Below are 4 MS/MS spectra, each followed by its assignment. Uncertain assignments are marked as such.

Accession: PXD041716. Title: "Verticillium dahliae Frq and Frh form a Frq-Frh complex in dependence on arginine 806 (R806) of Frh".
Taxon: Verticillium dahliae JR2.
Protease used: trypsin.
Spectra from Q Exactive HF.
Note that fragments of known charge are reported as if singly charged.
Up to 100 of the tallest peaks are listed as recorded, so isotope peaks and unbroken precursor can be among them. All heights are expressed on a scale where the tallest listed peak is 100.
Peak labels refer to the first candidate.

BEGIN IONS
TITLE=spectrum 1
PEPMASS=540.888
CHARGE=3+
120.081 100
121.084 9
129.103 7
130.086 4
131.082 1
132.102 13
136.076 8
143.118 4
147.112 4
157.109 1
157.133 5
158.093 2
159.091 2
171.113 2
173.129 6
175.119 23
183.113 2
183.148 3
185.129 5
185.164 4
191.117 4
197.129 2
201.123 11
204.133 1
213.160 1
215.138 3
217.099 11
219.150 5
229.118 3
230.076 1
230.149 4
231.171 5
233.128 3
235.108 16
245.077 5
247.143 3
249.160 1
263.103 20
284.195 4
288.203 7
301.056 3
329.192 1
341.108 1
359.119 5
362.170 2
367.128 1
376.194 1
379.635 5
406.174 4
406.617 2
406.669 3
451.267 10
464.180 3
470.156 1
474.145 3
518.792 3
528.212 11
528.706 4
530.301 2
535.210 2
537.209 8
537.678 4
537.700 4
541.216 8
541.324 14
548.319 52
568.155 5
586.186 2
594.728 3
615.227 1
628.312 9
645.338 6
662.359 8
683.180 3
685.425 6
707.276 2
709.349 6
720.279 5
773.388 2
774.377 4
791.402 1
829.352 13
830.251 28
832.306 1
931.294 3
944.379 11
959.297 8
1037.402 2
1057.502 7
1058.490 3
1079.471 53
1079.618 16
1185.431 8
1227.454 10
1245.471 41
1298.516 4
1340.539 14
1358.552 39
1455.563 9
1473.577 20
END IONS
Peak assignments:
immonium F 120.08
immonium F M+1 121.08
immonium Y 136.08
int(IG-CO) 143.12
y1-H2O 157.11
y1-NH3 158.09
int(IG) 171.11
y1 175.12
int(DI-CO) 201.12
int(DI) 229.12
a2 235.11
int(DE) 245.08
b2 263.10
y2 288.20
y3 451.27
y7-NH3++ 464.18
y8-H2O++ 528.21
y8-NH3++ 528.71
precursor-NH3+++ 535.21
y8++ 537.21
y4 548.32
y9++ 594.73
y5-NH3 645.34
y5 662.36
y6-H2O 773.39
y6-NH3 774.38
y6 791.40
b7 830.25
a8 931.29
y7 944.38
b8 959.30
y10-H2O 1227.45
y10 1245.47
y11-H2O 1340.54
y11 1358.55
y12-H2O 1455.56
y12 1473.58
Ranking:
1. FDIGDEDENPYIR and a calcium ion in place of two protons (+37.947 Da), position not fixed by the fragments (prob. 0.90)
Observed mass: 1619.642 Da

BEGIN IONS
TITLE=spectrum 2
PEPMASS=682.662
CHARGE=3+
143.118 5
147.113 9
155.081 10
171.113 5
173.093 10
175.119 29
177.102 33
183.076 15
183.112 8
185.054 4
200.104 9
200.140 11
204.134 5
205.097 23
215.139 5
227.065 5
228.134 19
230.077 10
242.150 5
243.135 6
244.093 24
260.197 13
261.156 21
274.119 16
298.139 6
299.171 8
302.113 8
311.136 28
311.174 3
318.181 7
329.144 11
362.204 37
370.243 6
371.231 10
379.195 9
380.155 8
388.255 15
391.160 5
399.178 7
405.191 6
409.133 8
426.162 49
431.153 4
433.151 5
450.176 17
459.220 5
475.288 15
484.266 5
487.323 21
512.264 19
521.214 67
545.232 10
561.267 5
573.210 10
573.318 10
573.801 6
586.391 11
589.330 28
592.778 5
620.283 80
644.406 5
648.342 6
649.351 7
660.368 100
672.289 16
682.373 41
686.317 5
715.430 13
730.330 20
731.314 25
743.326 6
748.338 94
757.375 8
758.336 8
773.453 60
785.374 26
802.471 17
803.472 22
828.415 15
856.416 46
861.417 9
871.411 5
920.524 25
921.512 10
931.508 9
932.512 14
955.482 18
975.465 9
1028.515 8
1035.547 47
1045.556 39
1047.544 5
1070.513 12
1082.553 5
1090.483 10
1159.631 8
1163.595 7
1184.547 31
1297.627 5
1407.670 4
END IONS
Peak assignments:
y1 175.12
a2 177.10
b2 205.10
int(QVA) 299.17
int(VDN) 329.14
b4 399.18
y3-NH3 433.15
y3 450.18
a5 484.27
b5 512.26
y4 521.21
b11++ 592.78
y5 620.28
b6 672.29
y6-H2O 730.33
y6-NH3 731.31
y6 748.34
a7 757.38
b7 785.37
a8 828.42
b8 856.42
y7 861.42
b9 955.48
y8 975.47
b10 1070.51
y9 1090.48
b11 1184.55
b12 1297.63
b13-H2O 1407.67
Ranking:
1. GFGHLC[+57.0215]IAVDNIQVAC[+57.0215]DR at M+1 (prob. 0.99)
Monoisotopic mass: 2043.9619 Da
Observed mass: 2044.964 Da (M+1 peak)
Order taken from the database: G1-F2, G3-H4, C16-D17

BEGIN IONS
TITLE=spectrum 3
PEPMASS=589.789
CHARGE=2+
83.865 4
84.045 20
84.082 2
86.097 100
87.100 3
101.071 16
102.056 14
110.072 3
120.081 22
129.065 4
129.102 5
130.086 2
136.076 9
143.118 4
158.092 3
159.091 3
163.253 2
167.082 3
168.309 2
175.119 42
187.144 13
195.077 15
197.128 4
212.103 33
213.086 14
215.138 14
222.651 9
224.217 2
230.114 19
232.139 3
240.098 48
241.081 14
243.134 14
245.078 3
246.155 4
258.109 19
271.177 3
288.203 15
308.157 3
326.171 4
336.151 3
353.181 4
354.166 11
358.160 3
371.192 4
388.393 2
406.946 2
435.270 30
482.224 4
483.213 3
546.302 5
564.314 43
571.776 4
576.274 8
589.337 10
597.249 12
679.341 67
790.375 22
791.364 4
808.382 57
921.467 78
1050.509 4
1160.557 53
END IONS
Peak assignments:
immonium E-H2O 84.05
immonium L/I 86.10
immonium L/I M+1 87.10
a1 101.07
immonium E 102.06
immonium F 120.08
y1-NH3 158.09
y1 175.12
int(EL-CO) 215.14
a2 230.11
b2-H2O 240.10
b2-NH3 241.08
int(EL) 243.13
int(ED) 245.08
b2 258.11
y2-NH3 271.18
y2 288.20
b3-H2O 353.18
b3-NH3 354.17
int(LED) 358.16
b3 371.19
y3 435.27
b4-H2O 482.22
b4-NH3 483.21
y4-H2O 546.30
y4 564.31
b5-H2O 597.25
y5 679.34
y6-H2O 790.38
y6-NH3 791.36
y6 808.38
y7 921.47
y8 1050.51
Ranking:
1. QELEDEFLR (prob. 0.99)
Monoisotopic mass: 1177.5615 Da
Observed mass: 1177.563 Da
Order taken from the database: none

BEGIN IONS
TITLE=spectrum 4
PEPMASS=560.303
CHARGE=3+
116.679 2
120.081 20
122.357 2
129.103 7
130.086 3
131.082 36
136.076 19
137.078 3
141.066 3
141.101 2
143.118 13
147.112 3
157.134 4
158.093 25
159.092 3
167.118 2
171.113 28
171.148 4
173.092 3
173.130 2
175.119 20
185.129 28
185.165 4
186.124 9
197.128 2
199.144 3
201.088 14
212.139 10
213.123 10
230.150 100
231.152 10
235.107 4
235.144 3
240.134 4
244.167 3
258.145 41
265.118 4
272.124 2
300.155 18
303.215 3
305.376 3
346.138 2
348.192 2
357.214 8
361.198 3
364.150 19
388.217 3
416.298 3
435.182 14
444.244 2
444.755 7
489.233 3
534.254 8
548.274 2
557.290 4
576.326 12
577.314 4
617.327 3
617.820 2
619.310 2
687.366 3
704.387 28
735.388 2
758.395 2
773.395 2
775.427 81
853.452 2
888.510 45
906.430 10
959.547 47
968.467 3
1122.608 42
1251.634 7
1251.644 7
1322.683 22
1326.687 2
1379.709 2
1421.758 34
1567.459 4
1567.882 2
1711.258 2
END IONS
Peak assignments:
a1 131.08
immonium Y 136.08
immonium Y M+1 137.08
int(VA-CO) 143.12
int(AI-CO) 157.13
y1-NH3 158.09
int(VA) 171.11
int(VV-CO) 171.15
int(AE-CO) 173.09
y1 175.12
int(AI) 185.13
int(VV) 199.14
int(AE) 201.09
a2 230.15
a2 M+1 231.15
int(YA) 235.11
b2-H2O 240.13
b2 258.15
int(VAE) 300.16
y2 303.22
int(AEY-H2O) 346.14
int(YAI) 348.19
b3 357.21
int(AEY) 364.15
y6++ 388.22
y3 416.30
y7++ 444.76
b5 557.29
y4 576.33
y10-H2O++ 617.33
y10-NH3++ 617.82
y5-NH3 687.37
y5 704.39
y6-NH3 758.40
b7-H2O 773.40
y6 775.43
y7 888.51
y8 959.55
y9 1122.61
y10 1251.64
y11 1322.68
y12 1421.76
Ranking:
1. [+57.0215]-TVVAEYAIAQC[+57.0215]LKR (prob. 0.70)
Observed mass: 1677.887 Da